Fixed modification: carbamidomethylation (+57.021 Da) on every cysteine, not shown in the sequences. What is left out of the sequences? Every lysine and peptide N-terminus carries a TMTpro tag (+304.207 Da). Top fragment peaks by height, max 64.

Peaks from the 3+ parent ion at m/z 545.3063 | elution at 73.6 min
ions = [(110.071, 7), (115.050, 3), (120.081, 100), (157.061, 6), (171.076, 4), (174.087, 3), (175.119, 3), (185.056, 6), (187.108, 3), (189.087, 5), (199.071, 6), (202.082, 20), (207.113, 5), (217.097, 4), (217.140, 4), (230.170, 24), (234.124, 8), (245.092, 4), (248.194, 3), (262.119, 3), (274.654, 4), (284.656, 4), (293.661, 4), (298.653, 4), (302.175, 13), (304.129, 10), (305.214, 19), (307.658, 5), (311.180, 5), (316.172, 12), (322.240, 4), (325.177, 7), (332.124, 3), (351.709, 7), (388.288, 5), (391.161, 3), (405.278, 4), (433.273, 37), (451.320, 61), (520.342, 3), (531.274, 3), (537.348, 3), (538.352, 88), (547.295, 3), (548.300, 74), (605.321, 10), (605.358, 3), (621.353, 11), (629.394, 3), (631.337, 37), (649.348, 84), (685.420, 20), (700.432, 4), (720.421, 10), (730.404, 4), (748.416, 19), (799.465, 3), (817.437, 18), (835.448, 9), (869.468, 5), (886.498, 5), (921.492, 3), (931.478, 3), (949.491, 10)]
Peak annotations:
- 451.320: y1 +K
- 538.352: y2 +S
- 685.420: y3 +F
- 799.465: y4 +N
- 886.498: y5 +S
- 433.273: b1 +Q
- 548.300: b2 +D
- 649.348: b3 +T
- 748.416: b4 +V
- 835.448: b5 +S
- 949.491: b6 +N
- 520.342: y2-H2O
- 869.468: y5-NH3
- 531.274: b2-NH3
- 631.337: b3-H2O
- 730.404: b4-H2O
- 817.437: b5-H2O
- 931.478: b6-H2O
- 405.278: a1
- 621.353: a3
- 720.421: a4
- 921.492: a6
- 174.087: internal SN-CO
- 187.108: internal VS
- 202.082: internal SN
- 234.124: internal NF-CO
- 262.119: internal NF
- 120.081: imm(F)
- 305.214: tag ion
Sequence: QDTVSNFSK (0.99)
PTMs: only the fixed ones | Elemental formula: C59[13C]14H118N14[15N]4O23 | Matched intensity: 77% | Protein match: Carnitine O-acetyltransferase (CRAT, P43155) | Protein positions: 187-195 | Organism: Homo sapiens

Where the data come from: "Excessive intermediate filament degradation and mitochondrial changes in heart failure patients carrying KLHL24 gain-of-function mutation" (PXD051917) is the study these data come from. The sample was taken from Homo sapiens. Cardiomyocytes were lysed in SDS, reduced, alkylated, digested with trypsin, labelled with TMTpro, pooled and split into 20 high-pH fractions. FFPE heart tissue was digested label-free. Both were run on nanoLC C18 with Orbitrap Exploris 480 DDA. Digestion: trypsin. Run on Orbitrap Exploris 480, fragmented with HCD.